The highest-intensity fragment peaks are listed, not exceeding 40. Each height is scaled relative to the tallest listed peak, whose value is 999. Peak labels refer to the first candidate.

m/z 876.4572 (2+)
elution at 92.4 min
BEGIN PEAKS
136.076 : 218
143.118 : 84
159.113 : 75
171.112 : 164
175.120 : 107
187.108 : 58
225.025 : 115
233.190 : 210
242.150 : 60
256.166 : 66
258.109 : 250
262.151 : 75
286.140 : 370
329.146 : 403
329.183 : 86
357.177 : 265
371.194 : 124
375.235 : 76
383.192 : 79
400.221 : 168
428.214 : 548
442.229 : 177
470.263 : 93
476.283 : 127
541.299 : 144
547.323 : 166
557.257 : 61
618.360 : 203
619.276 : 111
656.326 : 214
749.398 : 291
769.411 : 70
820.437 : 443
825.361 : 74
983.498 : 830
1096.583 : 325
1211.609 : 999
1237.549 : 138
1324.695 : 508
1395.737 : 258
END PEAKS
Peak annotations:
175.120: y1 +R
262.151: y2 +S
375.235: y3 +L
476.283: y4 +T
547.323: y5 +A
618.360: y6 +A
749.398: y7 +M
820.437: y8 +A
983.498: y9 +Y
1096.583: y10 +I
1211.609: y11 +D
1324.695: y12 +I
1395.737: y13 +A
171.112: b2 +VA
286.140: b3 +D
357.177: b4 +A
428.214: b5 +A
541.299: b6 +I
656.326: b7 +D
769.411: b8 +I
143.118: a2
329.183: a4
400.221: a5
256.166: AAI internal
258.109: ADA internal
329.146: ADAA internal
371.194: DAAI internal
136.076: imm(Y)
ID: VADAAIDIYAMAATLSR
Reliability: very high, 99%
Modifications: none
Formula: C76H126N20O25S
Precursor error: +4.3 ppm
Share of listed intensity explained: 86%
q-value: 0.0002
Source protein: Very long-chain specific acyl-CoA dehydrogenase, mitochondrial (WBGene00097366, A0A2A6CW73)
Residues the ladder does not order: V1-A2

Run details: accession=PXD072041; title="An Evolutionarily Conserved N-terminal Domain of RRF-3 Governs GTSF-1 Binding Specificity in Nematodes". Species listed for the study: Caenorhabditis briggsae and Pristionchus pacificus. Sample conditions: material: whole animals (gravid adults); genotype: wild type; treatment: IgG control (rabbit IgG); time: adult; extract: immunoprecipitation. For digestion, trypsin was used. The measurements used Q Exactive Plus as the mass spectrometer and HCD for fragmentation.